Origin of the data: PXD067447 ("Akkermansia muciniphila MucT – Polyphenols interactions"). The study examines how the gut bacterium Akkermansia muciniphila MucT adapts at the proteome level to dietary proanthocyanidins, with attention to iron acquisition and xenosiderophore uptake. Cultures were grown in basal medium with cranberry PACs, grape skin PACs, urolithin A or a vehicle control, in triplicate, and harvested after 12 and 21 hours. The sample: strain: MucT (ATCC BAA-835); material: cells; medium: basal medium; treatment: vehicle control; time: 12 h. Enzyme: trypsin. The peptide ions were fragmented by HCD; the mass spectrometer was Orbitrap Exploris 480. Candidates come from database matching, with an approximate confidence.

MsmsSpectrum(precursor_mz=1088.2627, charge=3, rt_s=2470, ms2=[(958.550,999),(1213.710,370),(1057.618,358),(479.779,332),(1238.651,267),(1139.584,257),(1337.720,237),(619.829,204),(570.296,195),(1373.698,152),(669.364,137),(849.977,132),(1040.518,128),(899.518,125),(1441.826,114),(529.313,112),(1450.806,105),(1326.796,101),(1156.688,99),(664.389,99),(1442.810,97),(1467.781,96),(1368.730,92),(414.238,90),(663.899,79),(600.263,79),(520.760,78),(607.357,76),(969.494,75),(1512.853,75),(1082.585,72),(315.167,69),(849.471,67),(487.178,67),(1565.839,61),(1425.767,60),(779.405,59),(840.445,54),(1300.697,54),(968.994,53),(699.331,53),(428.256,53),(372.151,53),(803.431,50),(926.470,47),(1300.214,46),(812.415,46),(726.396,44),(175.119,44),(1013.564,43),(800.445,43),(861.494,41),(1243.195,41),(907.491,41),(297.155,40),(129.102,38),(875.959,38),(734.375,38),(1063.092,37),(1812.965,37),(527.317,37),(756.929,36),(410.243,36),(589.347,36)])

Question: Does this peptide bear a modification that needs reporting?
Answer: Nope.

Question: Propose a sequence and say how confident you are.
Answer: VSQVIHDFNVVVIDGGAADLGVVPGSKLAVMR, near certain, 99%

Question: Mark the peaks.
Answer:
175.119 y_1
297.155 b_3-H2O
315.167 b_3
414.238 b_4
479.779 y_9(2+)
520.760 b_9(2+)
527.317 b_5
529.313 y_10(2+)
570.296 b_10(2+)
589.347 y_5
607.357 y_12(2+)
619.829 b_11(2+)
663.899 y_13(2+)
669.364 b_12(2+)
756.929 y_15(2+)
779.405 b_7
840.445 b_16(2+)
849.471 y_18(2+)
849.977 y_18(2+)+i
861.494 y_8
875.959 b_17(2+)
926.470 b_8
958.550 y_9
968.994 b_19(2+)
969.494 b_19(2+)+i
1040.518 b_9
1057.618 y_10
1082.585 prec-NH3(3+)
1139.584 b_10
1156.688 y_11
1213.710 y_12
1238.651 b_11
1326.796 y_13
1337.720 b_12
1368.730 y_27(2+)
1441.826 y_14
1450.806 b_13
1512.853 y_15
1565.839 b_14
1812.965 y_19